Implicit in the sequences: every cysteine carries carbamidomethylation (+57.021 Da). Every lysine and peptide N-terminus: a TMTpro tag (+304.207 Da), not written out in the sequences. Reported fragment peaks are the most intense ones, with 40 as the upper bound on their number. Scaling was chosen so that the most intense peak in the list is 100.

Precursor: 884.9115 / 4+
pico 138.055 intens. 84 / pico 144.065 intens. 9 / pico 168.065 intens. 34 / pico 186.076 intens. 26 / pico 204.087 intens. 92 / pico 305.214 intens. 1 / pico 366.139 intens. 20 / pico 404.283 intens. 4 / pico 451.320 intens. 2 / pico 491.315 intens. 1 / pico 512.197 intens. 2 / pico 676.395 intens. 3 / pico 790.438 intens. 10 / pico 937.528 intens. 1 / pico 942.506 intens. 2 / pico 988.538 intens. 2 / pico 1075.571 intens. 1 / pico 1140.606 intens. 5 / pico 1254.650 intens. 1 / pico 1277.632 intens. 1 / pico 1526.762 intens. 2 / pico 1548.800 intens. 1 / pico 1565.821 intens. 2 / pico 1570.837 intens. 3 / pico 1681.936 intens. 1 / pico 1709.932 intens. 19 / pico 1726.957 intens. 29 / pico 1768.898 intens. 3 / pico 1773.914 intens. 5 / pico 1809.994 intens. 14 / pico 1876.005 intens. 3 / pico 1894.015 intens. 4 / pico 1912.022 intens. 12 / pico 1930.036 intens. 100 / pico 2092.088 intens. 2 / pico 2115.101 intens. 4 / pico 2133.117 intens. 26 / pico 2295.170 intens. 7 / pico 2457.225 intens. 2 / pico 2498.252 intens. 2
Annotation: 451.320 y1, 937.528 y6, 404.283 b1, 491.315 b2, 676.395 b4, 790.438 b5, 988.538 b7, 1075.571 b8, 138.055 HexNAc fragment oxonium, 144.065 HexNAc fragment oxonium, 168.065 HexNAc-2H2O oxonium, 186.076 HexNAc-H2O oxonium, 204.087 HexNAc oxonium, 366.139 HexHexNAc oxonium, 512.197 HexHexNAcFuc oxonium, 1726.957 Y0, 1930.036 Y1, 2133.117 Y2, 2295.170 Y3, 2457.225 Y4, 305.214 whole tag
Best hit: VSGQNPTSSN[Glycan:HexNAc5Hex4Fuc1]K
Certainty: probable
Modifications: an N-glycan of composition HexNAc5Hex4Fuc1 on N10
Formula: C130[13C]14H240N22[15N]4O74
Calculated mass: 3535.6167 Da
Precursor mass error: +0.0 ppm
Matched intensity: 84%
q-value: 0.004

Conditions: Sample: Rattus norvegicus. Sample conditions: material: hippocampus; time: young adult (8 weeks old at start); tmt mix: ethanol gavage and water gavage rats; fraction: 1. The digesting enzyme was trypsin. Mass spectrometer: Q Exactive HF.